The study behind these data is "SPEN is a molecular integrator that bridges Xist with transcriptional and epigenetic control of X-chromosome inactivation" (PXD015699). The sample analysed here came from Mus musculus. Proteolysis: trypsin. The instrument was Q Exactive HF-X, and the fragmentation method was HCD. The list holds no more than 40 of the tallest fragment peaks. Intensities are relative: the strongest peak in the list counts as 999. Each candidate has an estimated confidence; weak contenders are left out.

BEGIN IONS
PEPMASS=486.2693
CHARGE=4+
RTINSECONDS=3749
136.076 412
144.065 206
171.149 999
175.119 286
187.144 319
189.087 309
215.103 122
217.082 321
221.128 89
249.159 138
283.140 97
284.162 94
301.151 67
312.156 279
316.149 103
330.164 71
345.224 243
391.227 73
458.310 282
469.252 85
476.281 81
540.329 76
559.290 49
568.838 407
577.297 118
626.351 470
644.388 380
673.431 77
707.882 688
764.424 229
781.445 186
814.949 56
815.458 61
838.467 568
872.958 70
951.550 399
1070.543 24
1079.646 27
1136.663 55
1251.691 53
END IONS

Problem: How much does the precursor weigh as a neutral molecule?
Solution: With 1.00728 as the proton mass, (m/z − 1.00728) × 4 = 1941.048 Da.

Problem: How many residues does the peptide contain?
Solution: 17 residues.

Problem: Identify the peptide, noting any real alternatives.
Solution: VVDTLYDGKLGHWLAVR (confidence 99%)

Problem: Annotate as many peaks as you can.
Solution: imm Y 136.076, a2 171.149, y1 175.119, int(DT-CO) 189.087, int(VD) 215.103, int(DT) 217.082, int(DGK) 301.151, int(DTL-H2O) 312.156, int(VDT) 316.149, int(DTL) 330.164, y3 345.224, y6(2+) 391.227, y4 458.310, y8(2+) 476.281, y9(2+) 540.329, y10(2+) 568.838, y11(2+) 626.351, y5 644.388, y12(2+) 707.882, y13(2+) 764.424, y6 781.445, y14(2+) 814.949, y14(2+) 13C 815.458, y7 838.467, y8 951.550, y9 1079.646, y10 1136.663, y11 1251.691

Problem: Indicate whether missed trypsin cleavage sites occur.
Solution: Missed cleavages: 1; C-terminal to K9.

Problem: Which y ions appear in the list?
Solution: y1, y3, y4, y5, y6, y7, y8, y9, y10, y11, y12, y13 and y14.